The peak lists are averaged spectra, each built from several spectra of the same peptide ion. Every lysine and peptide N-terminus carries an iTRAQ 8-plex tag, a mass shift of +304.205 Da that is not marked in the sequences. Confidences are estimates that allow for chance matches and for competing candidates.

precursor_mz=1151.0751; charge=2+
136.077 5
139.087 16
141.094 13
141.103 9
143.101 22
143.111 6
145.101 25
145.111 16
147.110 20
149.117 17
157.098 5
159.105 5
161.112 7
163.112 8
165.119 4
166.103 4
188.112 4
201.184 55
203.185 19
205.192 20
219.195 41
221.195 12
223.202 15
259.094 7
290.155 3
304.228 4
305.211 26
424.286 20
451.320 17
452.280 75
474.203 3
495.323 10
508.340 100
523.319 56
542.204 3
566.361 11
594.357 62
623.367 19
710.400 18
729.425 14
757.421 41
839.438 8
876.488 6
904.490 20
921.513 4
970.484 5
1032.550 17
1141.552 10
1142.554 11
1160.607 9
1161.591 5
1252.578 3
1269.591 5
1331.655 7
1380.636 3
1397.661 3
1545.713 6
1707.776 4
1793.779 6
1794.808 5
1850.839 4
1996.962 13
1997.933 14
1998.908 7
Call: FAAYFQQGNMESN[Deamidated]GK
Chance of being right: 99%
Molecular formula: C88[13C]14H153N25[15N]2O31S
Calculated mass: 2300.1357 Da
Bond coverage: 13 of 14
From protein: Glucose-6-phosphate isomerase (pgi, P0A6T1)
Position in protein: 345-359
Peak assignments: 508.340 -> y(2), 452.280 -> b(1), 594.357 -> b(3), 523.319 -> b(2), 757.421 -> b(4), 305.211 -> whole tag, 424.286 -> a(1), 904.490 -> b(5), 623.367 -> y(3), 710.400 -> y(4), 451.320 -> y(1), 1032.550 -> b(6), 729.425 -> a(4), 1142.554 -> prec-17(2+), 566.361 -> a(3), 495.323 -> a(2), 1141.552 -> y(8), 1160.607 -> b(7), 839.438 -> y(5), 1331.655 -> b(9), 876.488 -> a(5), 1269.591 -> y(9), 136.077 -> immonium Y, 1161.591 -> b(7) iso1, 970.484 -> y(6), 1850.839 -> b(14), 1707.776 -> y(12), 1252.578 -> y(9)-17, 1397.661 -> y(10), 1380.636 -> y(10)-17

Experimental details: The sample material stems from Escherichia coli. Peptide fragmentation: HCD.